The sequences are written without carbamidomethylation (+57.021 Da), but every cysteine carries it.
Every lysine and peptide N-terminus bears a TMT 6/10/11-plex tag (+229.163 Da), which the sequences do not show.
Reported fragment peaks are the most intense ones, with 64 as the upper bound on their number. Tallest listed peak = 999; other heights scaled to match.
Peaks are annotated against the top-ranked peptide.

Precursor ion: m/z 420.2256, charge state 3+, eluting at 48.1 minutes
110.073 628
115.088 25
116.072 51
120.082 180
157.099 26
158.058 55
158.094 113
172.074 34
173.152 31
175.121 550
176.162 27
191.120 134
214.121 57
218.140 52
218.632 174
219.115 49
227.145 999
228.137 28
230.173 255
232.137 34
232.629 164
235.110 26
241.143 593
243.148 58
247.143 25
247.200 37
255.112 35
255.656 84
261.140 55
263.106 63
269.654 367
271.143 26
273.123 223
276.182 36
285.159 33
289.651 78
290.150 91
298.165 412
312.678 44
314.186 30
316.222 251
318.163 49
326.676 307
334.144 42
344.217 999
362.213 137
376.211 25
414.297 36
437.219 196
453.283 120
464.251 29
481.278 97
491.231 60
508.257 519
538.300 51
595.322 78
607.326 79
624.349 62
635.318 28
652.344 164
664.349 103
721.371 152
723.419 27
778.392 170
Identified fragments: y1 = 175.121 | y2 = 290.150 | y3 = 437.219 | y3^2+ = 219.115 | y4 = 508.257 | y5 = 607.326 | y6 = 664.349 | y7 = 721.371 | y8 = 778.392 | b1 = 344.217 | b2 = 481.278 | b2^2+ = 241.143 | b3 = 538.300 | b3^2+ = 269.654 | b4 = 595.322 | b4^2+ = 298.165 | b5 = 652.344 | b5^2+ = 326.676 | b6^2+ = 376.211 | y1-NH3 = 158.094 | y2-NH3 = 273.123 | y4-NH3 = 491.231 | b2-NH3 = 464.251 | b2-H2O^2+ = 232.137 | b2-NH3^2+ = 232.629 | b3-NH3^2+ = 261.140 | b4-NH3^2+ = 289.651 | b5-NH3 = 635.318 | b5-NH3^2+ = 318.163 | a1 = 316.222 | a2 = 453.283 | a5 = 624.349 | int(GV) = 157.099 | int(GGG) = 172.074 | int(GGV) = 214.121 | int(GVA) = 228.137 | int(FD-CO) = 235.110 | int(FD) = 263.106 | int(GGGV) = 271.143 | int(GGVA) = 285.159 | int(AFD) = 334.144 | H immonium = 110.073 | F immonium = 120.082 | tag ion = 230.173
Likeliest peptide: NHGGGVAFDR, probability 99%
Elemental formula: C51[13C]4H84N17[15N]O16
Calculated mass: 1257.6417 Da
Precursor mass error: +10.5 ppm
Explained intensity: 79%
Cleavages seen: 9 of 9
Protein match: Fumarate reductase/succinate dehydrogenase flavoprotein domain protein (Dhaf_1103, B8FZT9)
Location: 333-342
Protein's organism: Desulfitobacterium hafniense
Observed mass: 1257.655 Da
Residues the ladder does not order: none

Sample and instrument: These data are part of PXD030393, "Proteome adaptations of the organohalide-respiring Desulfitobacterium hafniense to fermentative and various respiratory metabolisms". This sample is of Desulfitobacterium hafniense DCB-2 origin. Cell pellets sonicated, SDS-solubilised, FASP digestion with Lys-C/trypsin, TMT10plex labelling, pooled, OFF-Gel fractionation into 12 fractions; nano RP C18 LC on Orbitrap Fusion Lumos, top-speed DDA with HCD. Sample conditions: strain: DCB-2; material: cells; extract: OFF-Gel peptide fraction; fraction: 09. Protease used: trypsin. Spectra from Orbitrap Fusion Lumos, fragmentation method HCD.